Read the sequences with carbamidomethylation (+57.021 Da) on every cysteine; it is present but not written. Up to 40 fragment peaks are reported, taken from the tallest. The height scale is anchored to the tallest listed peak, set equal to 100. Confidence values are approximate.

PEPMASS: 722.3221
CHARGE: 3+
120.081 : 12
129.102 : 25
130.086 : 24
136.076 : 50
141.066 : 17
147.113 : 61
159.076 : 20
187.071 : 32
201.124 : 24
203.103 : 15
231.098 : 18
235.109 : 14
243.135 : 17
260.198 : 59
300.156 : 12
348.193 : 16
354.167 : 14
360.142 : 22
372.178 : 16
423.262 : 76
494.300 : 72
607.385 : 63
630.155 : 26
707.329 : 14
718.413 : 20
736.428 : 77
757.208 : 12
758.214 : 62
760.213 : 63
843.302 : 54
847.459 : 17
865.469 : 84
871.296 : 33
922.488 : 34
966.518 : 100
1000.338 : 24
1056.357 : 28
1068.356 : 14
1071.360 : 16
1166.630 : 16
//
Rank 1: ADLEM[+15.9949]QIESLTEELAYLK + an iron(III) ion in place of three protons (+52.911 Da) (site open) [highly likely]
Organism: Homo sapiens
Explained peaks:
129.10  y1-H2O
130.09  y1-NH3
136.08  Imm-Y
147.11  y1
159.08  a2
187.07  b2
201.12  internal SL
203.10  internal TE-CO
231.10  internal TE
235.11  internal AY
243.14  internal IE
260.20  y2
300.16  b3
348.19  internal LAY
354.17  internal EEL-H2O
360.14  internal TEE
372.18  internal EEL
423.26  y3
494.30  y4
607.39  y5
718.41  y6-H2O
736.43  y6
757.21  b6
847.46  y7-H2O
865.47  y7
966.52  y8
1068.36  b9-H2O
1166.63  y10

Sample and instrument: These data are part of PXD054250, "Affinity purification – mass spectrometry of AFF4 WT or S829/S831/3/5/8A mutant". Sample organism: Homo sapiens. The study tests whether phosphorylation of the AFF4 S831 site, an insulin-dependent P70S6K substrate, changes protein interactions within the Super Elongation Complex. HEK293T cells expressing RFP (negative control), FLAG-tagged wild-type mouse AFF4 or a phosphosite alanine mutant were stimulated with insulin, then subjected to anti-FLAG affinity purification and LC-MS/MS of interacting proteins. Experimental condition: strain: HEK293T; material: cells; treatment: insulin; dose: 100 nM; time: 30 min; extract: anti-FLAG immunoprecipitation. Digestion enzyme: trypsin. Instrument | Orbitrap Fusion Lumos. Note that fragments of known charge are reported as if singly charged.